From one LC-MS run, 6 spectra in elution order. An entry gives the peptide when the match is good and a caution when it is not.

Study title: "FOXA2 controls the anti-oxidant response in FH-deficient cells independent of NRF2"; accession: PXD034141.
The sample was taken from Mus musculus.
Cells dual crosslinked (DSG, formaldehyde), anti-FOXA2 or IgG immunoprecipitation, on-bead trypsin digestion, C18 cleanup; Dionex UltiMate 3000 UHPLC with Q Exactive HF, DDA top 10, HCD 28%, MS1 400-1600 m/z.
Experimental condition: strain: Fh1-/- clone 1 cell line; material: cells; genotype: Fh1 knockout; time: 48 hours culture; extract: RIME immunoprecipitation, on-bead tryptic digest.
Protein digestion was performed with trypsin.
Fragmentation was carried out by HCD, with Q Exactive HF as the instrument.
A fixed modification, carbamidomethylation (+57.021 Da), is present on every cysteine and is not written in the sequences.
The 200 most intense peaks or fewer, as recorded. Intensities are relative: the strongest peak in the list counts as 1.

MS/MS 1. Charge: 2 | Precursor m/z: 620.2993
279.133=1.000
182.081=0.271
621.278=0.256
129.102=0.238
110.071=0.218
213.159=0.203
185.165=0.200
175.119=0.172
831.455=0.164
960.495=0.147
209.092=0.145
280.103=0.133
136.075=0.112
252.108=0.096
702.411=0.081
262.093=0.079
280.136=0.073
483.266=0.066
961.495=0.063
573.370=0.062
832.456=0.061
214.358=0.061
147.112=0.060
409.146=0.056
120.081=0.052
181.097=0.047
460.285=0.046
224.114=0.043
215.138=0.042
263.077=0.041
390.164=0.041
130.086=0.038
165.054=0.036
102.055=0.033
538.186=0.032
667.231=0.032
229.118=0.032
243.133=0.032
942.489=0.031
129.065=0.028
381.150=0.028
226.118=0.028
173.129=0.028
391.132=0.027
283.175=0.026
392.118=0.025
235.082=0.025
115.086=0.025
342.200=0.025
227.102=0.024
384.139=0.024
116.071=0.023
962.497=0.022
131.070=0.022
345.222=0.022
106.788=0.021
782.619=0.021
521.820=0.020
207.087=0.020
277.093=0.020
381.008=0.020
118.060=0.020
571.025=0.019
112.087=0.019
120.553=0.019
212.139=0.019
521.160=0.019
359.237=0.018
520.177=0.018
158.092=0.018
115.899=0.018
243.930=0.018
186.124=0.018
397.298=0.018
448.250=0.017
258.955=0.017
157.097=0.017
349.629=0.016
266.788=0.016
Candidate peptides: {"[Formyl]-NHEEEITALR": "85%", "something unlisted": "15%"}
Cleavages seen: 7 of 9; Protein's organism: Mus musculus
Peak labels:
- 102.055: imm. E
- 110.071: imm. H
- 112.087: imm. R-NH3
- 158.092: y1-NH3
- 175.119: y1
- 252.108: a2
- 262.093: b2-H2O
- 263.077: b2-NH3
- 280.103: b2
- 359.237: y3
- 381.150: a3
- 391.132: b3-H2O
- 392.118: b3-NH3
- 409.146: b3
- 460.285: y4
- 520.177: b4-H2O
- 521.160: b4-NH3
- 538.186: b4
- 573.370: y5
- 667.231: b5
- 702.411: y6
- 831.455: y7
- 832.456: y7 M+1
- 942.489: y8-H2O
- 960.495: y8
- 961.495: y8 M+1
- 962.497: y8 M+2

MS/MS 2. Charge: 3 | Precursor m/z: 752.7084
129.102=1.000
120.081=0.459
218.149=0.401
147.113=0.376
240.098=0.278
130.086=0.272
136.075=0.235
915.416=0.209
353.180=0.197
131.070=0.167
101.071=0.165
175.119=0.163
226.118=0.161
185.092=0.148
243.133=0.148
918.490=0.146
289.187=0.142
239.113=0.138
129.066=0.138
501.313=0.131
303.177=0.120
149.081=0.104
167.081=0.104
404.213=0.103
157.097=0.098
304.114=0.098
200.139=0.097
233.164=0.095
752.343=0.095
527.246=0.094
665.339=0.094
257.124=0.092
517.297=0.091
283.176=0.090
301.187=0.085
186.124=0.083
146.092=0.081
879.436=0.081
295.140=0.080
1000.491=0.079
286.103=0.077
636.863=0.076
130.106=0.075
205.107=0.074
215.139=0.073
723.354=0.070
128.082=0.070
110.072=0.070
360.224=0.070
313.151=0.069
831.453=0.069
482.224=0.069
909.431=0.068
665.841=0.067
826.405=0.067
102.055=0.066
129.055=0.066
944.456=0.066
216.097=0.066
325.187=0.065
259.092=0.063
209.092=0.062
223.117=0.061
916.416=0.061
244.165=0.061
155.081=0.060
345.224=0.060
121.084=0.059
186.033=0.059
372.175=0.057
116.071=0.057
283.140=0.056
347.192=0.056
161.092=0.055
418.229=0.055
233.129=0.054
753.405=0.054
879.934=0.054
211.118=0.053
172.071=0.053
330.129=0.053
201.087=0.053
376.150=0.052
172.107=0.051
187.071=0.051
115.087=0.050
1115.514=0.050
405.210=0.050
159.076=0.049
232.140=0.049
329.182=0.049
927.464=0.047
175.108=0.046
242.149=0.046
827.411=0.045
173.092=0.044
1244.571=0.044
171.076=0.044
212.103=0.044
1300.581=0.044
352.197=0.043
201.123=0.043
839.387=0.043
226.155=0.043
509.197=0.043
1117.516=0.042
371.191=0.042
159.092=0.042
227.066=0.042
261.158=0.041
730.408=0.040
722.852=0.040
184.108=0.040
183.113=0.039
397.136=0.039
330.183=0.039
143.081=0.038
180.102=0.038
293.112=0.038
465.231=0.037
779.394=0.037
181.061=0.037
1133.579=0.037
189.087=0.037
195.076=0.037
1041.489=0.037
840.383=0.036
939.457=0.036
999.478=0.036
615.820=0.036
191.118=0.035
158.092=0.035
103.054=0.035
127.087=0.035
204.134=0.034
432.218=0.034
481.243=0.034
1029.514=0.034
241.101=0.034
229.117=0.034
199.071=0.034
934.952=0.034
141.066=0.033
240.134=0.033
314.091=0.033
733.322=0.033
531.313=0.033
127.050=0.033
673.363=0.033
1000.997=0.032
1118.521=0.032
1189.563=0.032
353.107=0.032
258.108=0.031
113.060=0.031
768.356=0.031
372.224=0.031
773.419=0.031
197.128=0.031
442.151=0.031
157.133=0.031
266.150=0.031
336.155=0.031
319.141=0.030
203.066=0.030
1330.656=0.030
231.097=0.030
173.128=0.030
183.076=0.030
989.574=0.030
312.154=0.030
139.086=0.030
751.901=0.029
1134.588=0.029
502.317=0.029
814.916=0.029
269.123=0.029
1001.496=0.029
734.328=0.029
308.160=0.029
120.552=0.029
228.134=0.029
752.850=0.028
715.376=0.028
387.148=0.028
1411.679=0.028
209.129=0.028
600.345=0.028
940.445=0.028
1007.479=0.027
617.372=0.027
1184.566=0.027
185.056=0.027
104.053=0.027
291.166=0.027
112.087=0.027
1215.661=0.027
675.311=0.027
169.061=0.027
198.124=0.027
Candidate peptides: {"QQLEEALN[Deamidated]AAREEEGNLAAAK": "80%", "QQLEEALNAAREEEGN[Deamidated]LAAAK": "5%", "something unlisted": "15%"}
These differ only in where the modification sits.
Protein's organism: Mus musculus
Peak labels, taking the likeliest candidate:
- 101.071: a1
- 102.055: imm. E
- 112.087: imm. R-NH3
- 129.102: y1-H2O
- 130.086: y1-NH3
- 130.106: y1-H2O M+1
- 147.113: y1
- 200.139: y2-H2O
- 201.123: y2-NH3
- 218.149: y2
- 239.113: b2-H2O
- 240.098: b2-NH3
- 241.101: b2-NH3 M+1
- 257.124: b2
- 258.108: internal N[Deamidated]AA
- 289.187: y3
- 330.129: internal EEA
- 352.197: b3-H2O
- 353.180: b3-NH3
- 360.224: y4
- 371.191: internal QLE
- 372.175: internal LEE
- 481.243: b4-H2O
- 482.224: b4-NH3
- 665.339: y13²⁺
- 665.841: y13²⁺ M+1
- 722.852: y14²⁺
- 723.354: y14²⁺ M+1
- 773.419: y8
- 779.394: y15²⁺
- 814.916: y16²⁺
- 879.436: y17²⁺
- 879.934: y17²⁺ M+1
- 909.431: b8-H2O
- 934.952: y18-H2O²⁺
- 940.445: b17-NH3²⁺
- 1000.491: y19²⁺
- 1000.997: y19²⁺ M+1
- 1001.496: y19²⁺ M+2

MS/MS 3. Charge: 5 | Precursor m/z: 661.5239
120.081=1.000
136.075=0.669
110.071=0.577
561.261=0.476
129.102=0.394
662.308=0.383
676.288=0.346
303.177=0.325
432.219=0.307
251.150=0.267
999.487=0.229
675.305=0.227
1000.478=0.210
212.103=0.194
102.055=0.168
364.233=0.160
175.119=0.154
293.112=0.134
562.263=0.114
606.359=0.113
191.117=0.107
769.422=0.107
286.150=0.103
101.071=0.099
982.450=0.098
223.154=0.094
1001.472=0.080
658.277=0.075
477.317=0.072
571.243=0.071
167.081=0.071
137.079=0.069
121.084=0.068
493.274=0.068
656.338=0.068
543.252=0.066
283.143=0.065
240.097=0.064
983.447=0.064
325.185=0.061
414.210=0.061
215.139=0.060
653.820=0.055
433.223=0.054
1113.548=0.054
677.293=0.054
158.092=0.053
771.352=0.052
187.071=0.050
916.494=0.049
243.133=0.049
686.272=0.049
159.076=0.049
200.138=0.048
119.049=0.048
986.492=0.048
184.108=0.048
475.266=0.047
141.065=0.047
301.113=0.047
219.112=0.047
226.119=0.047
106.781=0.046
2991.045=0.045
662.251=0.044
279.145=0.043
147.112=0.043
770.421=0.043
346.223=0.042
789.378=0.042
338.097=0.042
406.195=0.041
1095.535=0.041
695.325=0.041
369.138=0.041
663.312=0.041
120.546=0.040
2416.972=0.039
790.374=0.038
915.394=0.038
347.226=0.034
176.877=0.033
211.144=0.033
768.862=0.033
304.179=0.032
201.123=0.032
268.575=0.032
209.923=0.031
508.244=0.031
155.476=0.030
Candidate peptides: {"ADNKFNKEQQN[Deamidated]AFYEILHLPNLNEEQR": "35%", "ADNKFN[Deamidated]KEQQNAFYEILHLPNLNEEQR": "20%", "ADNKFNKEQQNAFYEILHLPNLN[Deamidated]EEQR": "15%", "ADNKFNKEQQ[Deamidated]NAFYEILHLPNLNEEQR": "5%", "something unlisted": "25%"}
These differ only in where the modification sits.
Peak labels, taking the likeliest candidate:
- 101.071: imm. Q
- 102.055: imm. E
- 110.071: imm. H
- 120.081: imm. F
- 121.084: imm. F M+1
- 136.075: imm. Y
- 137.079: imm. Y M+1
- 158.092: y1-NH3
- 159.076: a2
- 175.119: y1
- 184.108: internal PN-CO
- 187.071: b2
- 191.117: internal AF-CO
- 211.144: internal LP
- 212.103: internal PN
- 215.139: internal EI-CO
- 219.112: internal AF
- 223.154: internal LH-CO
- 243.133: internal EI
- 251.150: internal LH
- 286.150: y2-NH3
- 293.112: internal YE
- 301.113: b3
- 303.177: y2
- 304.179: y2 M+1
- 325.185: internal LPN
- 364.233: internal ILH
- 406.195: internal YEI
- 414.210: y3-H2O
- 432.219: y3
- 433.223: y3 M+1
- 477.317: internal ILHL
- 493.274: internal EILH
- 543.252: y4-H2O
- 561.261: y4
- 562.263: y4 M+1
- 658.277: y5-NH3
- 675.305: y5
- 695.325: b12²⁺
- 768.862: b13²⁺
- 982.450: y8-NH3
- 983.447: y8-NH3 M+1
- 999.487: y8
- 1095.535: y9-NH3

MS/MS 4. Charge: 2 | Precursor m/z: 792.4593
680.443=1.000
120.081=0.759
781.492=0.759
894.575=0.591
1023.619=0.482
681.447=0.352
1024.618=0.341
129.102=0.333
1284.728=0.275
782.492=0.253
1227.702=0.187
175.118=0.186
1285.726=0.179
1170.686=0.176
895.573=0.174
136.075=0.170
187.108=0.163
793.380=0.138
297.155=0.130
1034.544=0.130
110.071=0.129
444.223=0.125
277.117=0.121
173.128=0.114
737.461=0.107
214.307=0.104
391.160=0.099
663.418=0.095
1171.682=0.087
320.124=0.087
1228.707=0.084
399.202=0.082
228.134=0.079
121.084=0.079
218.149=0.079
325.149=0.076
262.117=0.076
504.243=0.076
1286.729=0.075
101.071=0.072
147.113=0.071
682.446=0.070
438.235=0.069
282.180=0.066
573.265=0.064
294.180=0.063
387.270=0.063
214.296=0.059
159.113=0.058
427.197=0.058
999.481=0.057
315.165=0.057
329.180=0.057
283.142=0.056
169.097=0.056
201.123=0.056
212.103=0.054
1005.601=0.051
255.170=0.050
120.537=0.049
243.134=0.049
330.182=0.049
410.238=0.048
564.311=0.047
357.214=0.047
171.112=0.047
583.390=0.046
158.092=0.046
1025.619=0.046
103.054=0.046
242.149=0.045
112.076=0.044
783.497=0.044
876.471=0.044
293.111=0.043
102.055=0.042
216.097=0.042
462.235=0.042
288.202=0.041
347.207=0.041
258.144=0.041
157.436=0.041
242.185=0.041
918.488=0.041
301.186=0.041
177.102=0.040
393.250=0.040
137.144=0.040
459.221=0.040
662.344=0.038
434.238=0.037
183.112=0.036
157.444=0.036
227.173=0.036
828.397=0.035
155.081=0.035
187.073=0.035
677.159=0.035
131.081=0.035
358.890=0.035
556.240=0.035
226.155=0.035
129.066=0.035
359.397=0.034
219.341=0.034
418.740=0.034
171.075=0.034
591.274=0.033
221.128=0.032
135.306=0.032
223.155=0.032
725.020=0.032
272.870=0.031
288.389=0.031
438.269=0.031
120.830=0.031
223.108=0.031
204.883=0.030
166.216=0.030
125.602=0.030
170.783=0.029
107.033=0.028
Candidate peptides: {"VSLGGFEITPPVVLR": "99%"}
Cleavages seen: 12 of 14; Protein's organism: Mus musculus; Specificity: one end was not made by the enzyme
Peak labels:
- 102.055: imm. E
- 120.081: imm. F
- 121.084: imm. F M+1
- 158.092: y1-NH3
- 159.113: a2
- 169.097: b2-H2O
- 171.112: internal LG
- 173.128: internal SL-CO
- 175.118: y1
- 183.112: internal SL-H2O
- 187.108: b2
- 201.123: internal SL
- 228.134: internal LGG
- 243.134: internal EI
- 258.144: internal SLG
- 262.117: internal GGF
- 277.117: internal FE
- 282.180: b3-H2O
- 288.202: y2
- 294.180: internal PPV
- 315.165: internal SLGG
- 357.214: b4
- 387.270: y3
- 391.160: internal GGFE
- 393.250: internal PPVV
- 583.390: y5
- 663.418: y6-NH3
- 680.443: y6
- 681.447: y6 M+1
- 682.446: y6 M+2
- 781.492: y7
- 782.492: y7 M+1
- 783.497: y7 M+2
- 894.575: y8
- 895.573: y8 M+1
- 1005.601: y9-H2O
- 1023.619: y9
- 1024.618: y9 M+1
- 1025.619: y9 M+2
- 1170.686: y10
- 1171.682: y10 M+1
- 1227.702: y11
- 1228.707: y11 M+1
- 1284.728: y12
- 1285.726: y12 M+1
- 1286.729: y12 M+2

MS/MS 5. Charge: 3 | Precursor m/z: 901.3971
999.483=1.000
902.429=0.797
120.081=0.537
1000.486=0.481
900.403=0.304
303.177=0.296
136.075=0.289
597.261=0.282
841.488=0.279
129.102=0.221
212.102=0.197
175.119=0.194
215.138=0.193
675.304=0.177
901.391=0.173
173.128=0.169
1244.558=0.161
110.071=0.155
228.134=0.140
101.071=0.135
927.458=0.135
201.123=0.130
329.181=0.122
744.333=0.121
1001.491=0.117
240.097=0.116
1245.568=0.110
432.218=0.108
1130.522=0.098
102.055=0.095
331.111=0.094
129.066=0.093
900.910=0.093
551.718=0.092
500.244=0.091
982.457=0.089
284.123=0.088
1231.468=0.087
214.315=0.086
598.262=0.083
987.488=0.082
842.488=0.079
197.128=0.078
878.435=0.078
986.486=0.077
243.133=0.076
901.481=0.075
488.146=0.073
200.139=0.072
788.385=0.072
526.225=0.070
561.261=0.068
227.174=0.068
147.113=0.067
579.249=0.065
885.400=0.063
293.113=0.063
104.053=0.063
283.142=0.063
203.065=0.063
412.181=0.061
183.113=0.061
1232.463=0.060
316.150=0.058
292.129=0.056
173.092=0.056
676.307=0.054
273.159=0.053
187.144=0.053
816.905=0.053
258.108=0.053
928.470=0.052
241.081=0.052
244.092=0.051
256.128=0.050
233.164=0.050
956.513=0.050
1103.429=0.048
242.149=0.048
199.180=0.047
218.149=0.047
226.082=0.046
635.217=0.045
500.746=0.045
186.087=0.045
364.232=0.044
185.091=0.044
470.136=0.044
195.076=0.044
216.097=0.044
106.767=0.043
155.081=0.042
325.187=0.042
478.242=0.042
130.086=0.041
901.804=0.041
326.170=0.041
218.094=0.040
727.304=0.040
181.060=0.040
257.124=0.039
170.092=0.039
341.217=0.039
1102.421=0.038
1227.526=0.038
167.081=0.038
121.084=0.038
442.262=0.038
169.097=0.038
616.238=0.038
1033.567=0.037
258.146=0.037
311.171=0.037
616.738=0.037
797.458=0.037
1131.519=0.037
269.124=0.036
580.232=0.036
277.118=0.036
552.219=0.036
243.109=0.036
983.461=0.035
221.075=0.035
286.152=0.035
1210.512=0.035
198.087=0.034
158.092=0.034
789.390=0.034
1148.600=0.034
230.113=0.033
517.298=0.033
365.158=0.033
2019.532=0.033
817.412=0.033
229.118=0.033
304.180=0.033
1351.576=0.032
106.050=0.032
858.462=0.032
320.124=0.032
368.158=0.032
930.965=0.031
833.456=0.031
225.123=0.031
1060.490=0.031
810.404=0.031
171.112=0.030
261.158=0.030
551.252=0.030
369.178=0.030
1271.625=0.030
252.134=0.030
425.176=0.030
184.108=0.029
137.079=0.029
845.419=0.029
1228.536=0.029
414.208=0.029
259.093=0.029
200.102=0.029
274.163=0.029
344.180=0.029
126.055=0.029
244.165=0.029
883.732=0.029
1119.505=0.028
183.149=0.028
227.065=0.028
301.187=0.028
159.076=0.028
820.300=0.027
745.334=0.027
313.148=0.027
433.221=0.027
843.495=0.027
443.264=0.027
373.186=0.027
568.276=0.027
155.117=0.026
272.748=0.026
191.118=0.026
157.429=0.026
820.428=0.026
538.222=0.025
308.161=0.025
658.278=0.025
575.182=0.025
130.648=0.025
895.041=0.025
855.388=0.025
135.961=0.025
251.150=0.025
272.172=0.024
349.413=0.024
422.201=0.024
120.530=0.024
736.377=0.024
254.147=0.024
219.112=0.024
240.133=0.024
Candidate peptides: not identified

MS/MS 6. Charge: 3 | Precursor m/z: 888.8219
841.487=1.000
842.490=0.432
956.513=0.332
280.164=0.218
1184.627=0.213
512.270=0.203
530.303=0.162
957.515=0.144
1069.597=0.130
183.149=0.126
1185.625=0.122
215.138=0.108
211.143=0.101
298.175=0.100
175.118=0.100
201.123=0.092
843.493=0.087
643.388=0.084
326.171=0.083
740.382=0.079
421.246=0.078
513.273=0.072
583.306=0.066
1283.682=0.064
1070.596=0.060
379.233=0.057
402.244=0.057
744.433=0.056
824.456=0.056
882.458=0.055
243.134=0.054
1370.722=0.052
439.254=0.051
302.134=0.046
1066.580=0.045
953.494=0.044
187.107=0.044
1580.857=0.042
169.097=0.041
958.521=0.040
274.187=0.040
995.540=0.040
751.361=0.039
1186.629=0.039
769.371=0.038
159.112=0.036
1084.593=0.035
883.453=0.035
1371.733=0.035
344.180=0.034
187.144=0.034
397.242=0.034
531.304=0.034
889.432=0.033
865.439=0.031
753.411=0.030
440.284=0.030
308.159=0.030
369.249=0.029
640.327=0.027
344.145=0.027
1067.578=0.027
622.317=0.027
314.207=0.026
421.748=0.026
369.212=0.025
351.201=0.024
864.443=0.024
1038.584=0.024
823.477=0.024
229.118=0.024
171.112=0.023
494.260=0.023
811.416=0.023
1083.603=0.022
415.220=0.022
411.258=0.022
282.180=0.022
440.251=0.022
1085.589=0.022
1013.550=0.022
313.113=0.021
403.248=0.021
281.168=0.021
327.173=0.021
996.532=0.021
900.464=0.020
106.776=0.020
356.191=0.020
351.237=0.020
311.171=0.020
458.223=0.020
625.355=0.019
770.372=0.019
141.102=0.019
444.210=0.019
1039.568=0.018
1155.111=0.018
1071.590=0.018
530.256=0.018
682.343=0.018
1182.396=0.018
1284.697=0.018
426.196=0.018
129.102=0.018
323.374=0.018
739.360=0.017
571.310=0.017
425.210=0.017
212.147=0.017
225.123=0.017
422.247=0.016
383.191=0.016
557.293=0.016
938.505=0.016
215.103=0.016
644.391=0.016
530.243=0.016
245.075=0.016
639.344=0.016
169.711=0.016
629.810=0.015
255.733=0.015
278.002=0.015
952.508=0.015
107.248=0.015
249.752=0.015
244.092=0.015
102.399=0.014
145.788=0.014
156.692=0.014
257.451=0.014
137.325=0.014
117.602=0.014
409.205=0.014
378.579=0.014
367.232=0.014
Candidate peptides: {"EITINQ[Deamidated]SLLAPLSVDIDPTIQQVR": "60%", "EITIN[Deamidated]QSLLAPLSVDIDPTIQQVR": "40%"}
These differ only in where the modification sits.
Protein's organism: Mus musculus
Peak labels, taking the likeliest candidate:
- 141.102: internal AP-CO
- 159.112: internal SV-CO
- 169.097: internal AP
- 175.118: y1
- 183.149: internal PL-CO
- 187.107: internal SV
- 201.123: internal SL
- 211.143: internal PL
- 212.147: internal PL M+1
- 215.103: internal VD
- 215.138: a2
- 225.123: b2-H2O
- 229.118: internal DI
- 243.134: b2
- 244.092: internal NQ[Deamidated]
- 274.187: y2
- 280.164: internal PLS-H2O
- 281.168: internal PLS-H2O M+1
- 282.180: internal LAP
- 298.175: internal PLS
- 302.134: internal SVD
- 314.207: internal SLL
- 326.171: b3-H2O
- 327.173: b3-H2O M+1
- 344.145: internal DID
- 344.180: b3
- 356.191: internal QQV
- 369.212: internal APLS
- 397.242: internal PLSV
- 402.244: y3
- 403.248: y3 M+1
- 415.220: internal LSVD
- 421.246: y7²⁺
- 421.748: y7²⁺ M+1
- 422.247: y7²⁺ M+2
- 439.254: b4-H2O
- 440.251: internal PTIQ
- 444.210: internal INQ[Deamidated]S
- 458.223: internal TINQ[Deamidated]
- 512.270: internal PLSVD
- 513.273: internal PLSVD M+1
- 530.303: y4
- 531.304: y4 M+1
- 571.310: b5
- 625.355: internal PLSVDI
- 643.388: y5
- 644.391: y5 M+1
- 682.343: b6-H2O
- 744.433: y6
- 769.371: b7-H2O
- 770.372: b7-H2O M+1
- 823.477: y7-H2O
- 824.456: y7-NH3
- 841.487: y7
- 842.490: y7 M+1
- 843.493: y7 M+2
- 882.458: b8-H2O
- 883.453: b8-H2O M+1
- 900.464: b8
- 938.505: y8-H2O
- 956.513: y8
- 957.515: y8 M+1
- 958.521: y8 M+2
- 995.540: b9-H2O
- 1013.550: b9
- 1066.580: b10-H2O
- 1067.578: b10-H2O M+1
- 1069.597: y9
- 1070.596: y9 M+1
- 1071.590: y9 M+2
- 1084.593: b10
- 1085.589: b10 M+1
- 1184.627: y10
- 1185.625: y10 M+1
- 1186.629: y10 M+2
- 1283.682: y11
- 1284.697: y11 M+1
- 1370.722: y12
- 1371.733: y12 M+1
- 1580.857: y14